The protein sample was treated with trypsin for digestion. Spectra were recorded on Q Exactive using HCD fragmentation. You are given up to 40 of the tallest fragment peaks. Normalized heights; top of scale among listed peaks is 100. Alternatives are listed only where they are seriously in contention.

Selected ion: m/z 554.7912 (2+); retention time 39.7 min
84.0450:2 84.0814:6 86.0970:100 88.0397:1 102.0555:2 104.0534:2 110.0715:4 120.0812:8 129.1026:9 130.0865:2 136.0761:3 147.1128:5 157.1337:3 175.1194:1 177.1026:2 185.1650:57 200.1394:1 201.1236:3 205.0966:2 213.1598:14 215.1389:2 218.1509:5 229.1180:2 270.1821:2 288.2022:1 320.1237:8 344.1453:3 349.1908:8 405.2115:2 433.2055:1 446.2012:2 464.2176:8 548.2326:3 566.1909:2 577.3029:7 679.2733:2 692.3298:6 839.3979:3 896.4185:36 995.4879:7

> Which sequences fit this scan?
IVGFDIDMAK [99%]

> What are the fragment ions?
84.08: immonium K-NH3 | 86.10: immonium L/I | 88.04: immonium D | 104.05: immonium M | 120.08: immonium F | 129.10: y1-H2O+ | 130.09: y1-NH3+ | 147.11: y1+ | 177.10: int. GF-CO | 185.17: a2+ | 200.14: y2-H2O+ | 201.12: y2-NH3+ | 205.10: int. GF | 213.16: b2+ | 218.15: y2+ | 229.12: int. DI | 270.18: b3+ | 320.12: int. GFD | 344.15: int. DID | 349.19: y3+ | 433.21: int. GFDI | 464.22: y4+ | 577.30: y5+ | 692.33: y6+ | 839.40: y7+ | 896.42: y8+ | 995.49: y9+

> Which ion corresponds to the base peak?
That's immonium L/I at m/z 86.0970, in other words the immonium ion of leucine or isoleucine.

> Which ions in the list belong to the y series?
y1, y2, y3, y4, y5, y6, y7, y8 and y9.

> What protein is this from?
ABC transporter, substrate-binding protein, family 3 (ANACAC_00134, B0M9G6, Anaerostipes caccae), residues 65 to 74.

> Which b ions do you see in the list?
b2 and b3.